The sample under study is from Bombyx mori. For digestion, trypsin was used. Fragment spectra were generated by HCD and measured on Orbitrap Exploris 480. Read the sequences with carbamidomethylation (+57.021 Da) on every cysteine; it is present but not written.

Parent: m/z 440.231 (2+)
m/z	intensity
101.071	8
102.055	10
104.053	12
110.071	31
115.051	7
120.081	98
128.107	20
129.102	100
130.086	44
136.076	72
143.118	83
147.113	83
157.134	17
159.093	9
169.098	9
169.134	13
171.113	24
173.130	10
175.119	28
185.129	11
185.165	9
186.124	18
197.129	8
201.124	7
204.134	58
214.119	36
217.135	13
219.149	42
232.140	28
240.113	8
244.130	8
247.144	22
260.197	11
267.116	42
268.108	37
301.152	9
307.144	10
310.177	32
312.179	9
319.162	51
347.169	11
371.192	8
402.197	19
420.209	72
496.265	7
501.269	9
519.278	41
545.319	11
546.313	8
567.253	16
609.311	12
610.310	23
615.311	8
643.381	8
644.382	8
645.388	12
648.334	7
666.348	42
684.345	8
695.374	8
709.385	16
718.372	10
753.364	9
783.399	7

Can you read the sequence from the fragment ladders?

Since the precursor at m/z 440.231 has charge 2+, its neutral mass is 878.447 Da.

y ions read from the C-terminal end; the starting point is water plus a proton (19.018):
y1 147.113: +128.095 = K
y2 204.134: +57.021 = G
y3 319.162: +115.028 = maybe D
y4 420.209: +101.047 = T
y5 519.278: +99.069 = V
y6 666.348: +147.070 = F
Subtracting the last y ion from MH+: 213.11 = a gap consistent with G + R, or N + V

We read the b series from the N-terminus, starting from a proton (1.007):
b ion 115.051: +114.044 = maybe N, or G + G
b ion 214.119: +99.068 = V

These singly charged ions give only part of the sequence: {114.044}VFVT{115.028}GK.

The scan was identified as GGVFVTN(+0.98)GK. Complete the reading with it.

GG accounts for the 114.044 gap (calc. 114.043).
N(+0.98) accounts for the 115.028 gap (calc. 115.027).
Whole peptide: calculated 878.450 Da, measured 878.447.

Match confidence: very high
Fragment annotation:
115.051 b2
120.081 F immonium
129.102 y1-H2O
130.086 y1-NH3
147.113 y1
186.124 a3
204.134 y2
214.119 b3
301.152 y3-H2O
319.162 y3
402.197 y4-H2O
420.209 y4
501.269 y5-H2O
519.278 y5
648.334 y6-H2O
666.348 y6